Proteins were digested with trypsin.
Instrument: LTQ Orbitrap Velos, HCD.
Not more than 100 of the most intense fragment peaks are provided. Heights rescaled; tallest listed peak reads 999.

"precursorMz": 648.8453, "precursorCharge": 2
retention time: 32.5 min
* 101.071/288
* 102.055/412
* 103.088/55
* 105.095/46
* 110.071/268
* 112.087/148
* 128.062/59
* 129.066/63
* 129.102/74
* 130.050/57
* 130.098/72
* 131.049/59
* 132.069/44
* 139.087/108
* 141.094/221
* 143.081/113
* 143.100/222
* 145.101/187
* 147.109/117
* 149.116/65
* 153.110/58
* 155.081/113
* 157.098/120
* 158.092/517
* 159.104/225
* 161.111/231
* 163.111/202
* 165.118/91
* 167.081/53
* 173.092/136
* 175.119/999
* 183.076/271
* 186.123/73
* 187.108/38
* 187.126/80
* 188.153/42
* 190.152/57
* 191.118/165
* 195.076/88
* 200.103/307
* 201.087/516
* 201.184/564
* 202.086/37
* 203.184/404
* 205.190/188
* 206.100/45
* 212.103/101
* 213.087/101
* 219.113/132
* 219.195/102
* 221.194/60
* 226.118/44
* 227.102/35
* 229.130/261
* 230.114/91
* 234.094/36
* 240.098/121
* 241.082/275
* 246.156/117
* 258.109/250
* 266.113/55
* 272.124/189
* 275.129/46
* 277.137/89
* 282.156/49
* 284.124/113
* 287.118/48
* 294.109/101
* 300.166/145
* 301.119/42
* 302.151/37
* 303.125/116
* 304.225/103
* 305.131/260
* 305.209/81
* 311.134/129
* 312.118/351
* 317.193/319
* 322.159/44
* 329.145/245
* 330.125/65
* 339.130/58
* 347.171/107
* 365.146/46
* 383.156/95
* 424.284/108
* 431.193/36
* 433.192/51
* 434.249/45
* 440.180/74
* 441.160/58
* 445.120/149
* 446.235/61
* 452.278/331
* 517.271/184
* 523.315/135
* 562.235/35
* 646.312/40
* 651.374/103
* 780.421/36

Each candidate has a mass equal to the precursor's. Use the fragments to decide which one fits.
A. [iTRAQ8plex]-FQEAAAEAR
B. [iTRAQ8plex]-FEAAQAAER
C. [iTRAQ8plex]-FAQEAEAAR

Answer: C
Matched b and y fragment ions: 6 for A, 3 for B and 10 for C.

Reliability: 0.99
Fragment ions: 101.071: imm Q; 102.055: imm E; 112.087: imm R-NH3; 158.092: y1-NH3; 175.119: y1; 229.130: y2-NH3; 246.156: y2; 272.124: internal AEA; 300.166: y3-NH3; 305.209: tag ion; 311.134: internal AQE-H2O; 312.118: internal EAE-H2O; 317.193: y3; 329.145: internal AQE; 330.125: internal EAE; 424.284: a1; 446.235: y4; 452.278: b1; 517.271: y5; 523.315: b2; 646.312: y6; 651.374: b3; 780.421: b4